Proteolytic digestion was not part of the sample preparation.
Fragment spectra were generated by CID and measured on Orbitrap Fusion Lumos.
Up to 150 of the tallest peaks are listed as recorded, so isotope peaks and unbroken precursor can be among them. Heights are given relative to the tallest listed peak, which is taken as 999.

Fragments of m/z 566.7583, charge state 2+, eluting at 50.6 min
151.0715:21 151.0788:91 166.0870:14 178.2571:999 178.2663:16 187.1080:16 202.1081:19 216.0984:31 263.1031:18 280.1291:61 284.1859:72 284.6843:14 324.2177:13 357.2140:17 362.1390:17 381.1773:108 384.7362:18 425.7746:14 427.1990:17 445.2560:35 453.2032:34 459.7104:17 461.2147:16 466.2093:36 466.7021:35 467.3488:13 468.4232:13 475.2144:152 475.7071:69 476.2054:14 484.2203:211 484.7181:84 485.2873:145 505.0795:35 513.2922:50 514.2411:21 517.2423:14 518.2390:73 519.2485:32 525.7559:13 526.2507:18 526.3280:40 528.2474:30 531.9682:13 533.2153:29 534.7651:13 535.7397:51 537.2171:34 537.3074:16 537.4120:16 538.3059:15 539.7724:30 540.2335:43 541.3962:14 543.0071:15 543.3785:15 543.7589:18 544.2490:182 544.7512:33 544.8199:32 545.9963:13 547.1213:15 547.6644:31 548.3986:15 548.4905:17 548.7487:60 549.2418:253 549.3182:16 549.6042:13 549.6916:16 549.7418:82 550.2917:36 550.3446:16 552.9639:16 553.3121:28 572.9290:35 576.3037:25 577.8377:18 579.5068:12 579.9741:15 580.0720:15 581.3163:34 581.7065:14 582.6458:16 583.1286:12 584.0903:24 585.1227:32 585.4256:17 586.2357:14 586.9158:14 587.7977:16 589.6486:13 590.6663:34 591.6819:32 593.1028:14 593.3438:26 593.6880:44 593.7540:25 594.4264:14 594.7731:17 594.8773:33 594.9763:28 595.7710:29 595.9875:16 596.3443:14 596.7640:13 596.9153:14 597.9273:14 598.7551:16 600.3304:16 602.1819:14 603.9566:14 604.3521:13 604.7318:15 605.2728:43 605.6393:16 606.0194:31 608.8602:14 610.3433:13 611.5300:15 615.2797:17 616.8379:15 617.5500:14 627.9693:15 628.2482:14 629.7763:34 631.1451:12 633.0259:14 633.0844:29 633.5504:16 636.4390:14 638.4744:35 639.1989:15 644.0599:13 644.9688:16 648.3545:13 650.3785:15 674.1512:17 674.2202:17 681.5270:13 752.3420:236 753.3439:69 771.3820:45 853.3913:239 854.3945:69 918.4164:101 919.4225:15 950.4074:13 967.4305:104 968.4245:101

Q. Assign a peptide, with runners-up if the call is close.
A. DVM[Oxidation]RSFTNF
Reliability: near certain, 99%

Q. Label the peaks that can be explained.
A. {"853.3913": "b7", "752.3420": "b6", "484.2203": "b8++", "475.2144": "b8-H2O++", "381.1773": "y3", "967.4305": "b8", "918.4164": "y7", "484.7181": "b8++ iso1", "518.2390": "b4", "475.7071": "b8-NH3++", "854.3945": "b7 iso1", "753.3439": "b6 iso1", "280.1291": "y2", "771.3820": "y6", "605.2728": "b5", "528.2474": "y4", "263.1031": "y2-NH3", "615.2797": "y5", "427.1990": "b7++", "362.1390": "b3", "459.7104": "y7++", "187.1080": "a2", "919.4225": "y7 iso1", "166.0870": "y1", "476.2054": "b8-NH3++ iso1", "950.4074": "b8-NH3"}

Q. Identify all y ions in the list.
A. y1, y2, y3, y4, y5, y6 and y7.

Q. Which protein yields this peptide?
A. Vacuolar protein sorting-associated protein 52 homolog (VPS52, Q8N1B4), residues 659 to 667.